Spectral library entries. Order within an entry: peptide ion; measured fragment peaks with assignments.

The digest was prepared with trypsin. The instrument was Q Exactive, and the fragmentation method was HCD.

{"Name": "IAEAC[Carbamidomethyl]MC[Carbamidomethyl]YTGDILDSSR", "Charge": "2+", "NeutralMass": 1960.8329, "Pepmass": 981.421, "ions": [[136.535, 2580], [153.618, 3418], [157.134, 3603, "a2"], [166.139, 3025], [185.128, 8827, "b2"], [201.087, 4023, "int AE"], [209.098, 5141], [314.173, 3730, "b3"], [349.183, 9999, "y3"], [417.992, 2766], [563.201, 3498], [690.376, 5961, "y6"], [712.166, 3254], [836.414, 5073], [862.425, 8110, "y8"], [963.469, 8525, "y9"], [1020.802, 3696], [1126.538, 6879, "y10"], [1286.572, 9369, "y11"], [1287.556, 5995], [1330.572, 3847], [1417.611, 3964, "y12"], [1418.606, 4636, "y12 M+1"]]}
Posterior probability: 99%